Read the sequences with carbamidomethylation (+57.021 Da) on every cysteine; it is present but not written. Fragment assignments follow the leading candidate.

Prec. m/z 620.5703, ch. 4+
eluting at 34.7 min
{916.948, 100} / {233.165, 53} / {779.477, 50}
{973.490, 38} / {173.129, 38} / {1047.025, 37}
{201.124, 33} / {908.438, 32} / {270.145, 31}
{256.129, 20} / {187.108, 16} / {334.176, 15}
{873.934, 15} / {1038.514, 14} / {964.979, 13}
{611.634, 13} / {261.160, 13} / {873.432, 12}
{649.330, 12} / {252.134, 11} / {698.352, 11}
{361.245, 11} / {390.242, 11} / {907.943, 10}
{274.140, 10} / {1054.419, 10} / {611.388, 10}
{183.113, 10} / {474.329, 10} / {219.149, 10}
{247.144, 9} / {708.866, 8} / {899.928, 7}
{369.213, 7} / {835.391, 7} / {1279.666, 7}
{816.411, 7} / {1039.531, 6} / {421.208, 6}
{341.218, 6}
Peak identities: 361.25 y3, 474.33 y4, 611.39 y5, 779.48 y7, 390.24 y7++, 1279.67 y11, 708.87 y12++, 816.41 y14++, 873.43 y15++, 916.95 y16++, 611.63 y16+++, 973.49 y17++, 649.33 y17+++, 1047.03 y18++, 698.35 y18+++, 201.12 b2, 907.94 y16-H2O++, 908.44 y16-NH3++, 964.98 y17-NH3++, 1038.51 y18-NH3++, 183.11 b2-H2O, 270.15 b3-H2O, 369.21 b4-H2O, 173.13 a2, 187.11 SV internal, 219.15 VF-CO internal, 233.17 FI-CO internal, 247.14 VF internal, 256.13 SSV-H2O internal, 261.16 FI internal, 274.14 SSV internal, 334.18 SVF internal, 421.21 SSVF internal, 873.93 y15++ isotope
Plausible peptides:
* LSSVFISNTNHEENQPAHLTLK - 99%
Modified residues: none; Elemental formula: C108H171N31O36; Monoisotopic mass: 2478.2503 Da; Precursor mass error: +0.7 ppm; Intensity explained: 93%; Cleavages seen: 12 of 21; Protein: Electron transfer flavoprotein-ubiquinone oxidoreductase (fixC, Q0KC07); Location: 464-485; Species: Cupriavidus necator

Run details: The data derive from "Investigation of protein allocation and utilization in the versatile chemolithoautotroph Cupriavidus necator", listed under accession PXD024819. Taxon: Cupriavidus necator H16. Conditions of this sample: strain: H16 (DSM 428); genome: GCA_000009285.2; material: whole cells; setting: chemostat steady state; medium: minimal medium, ammonium limitation (fructose carbon source); dilution rate: 0.20 per hour. Proteins were proteolysed with trypsin. MS2 spectra: HCD, acquired on Q Exactive HF.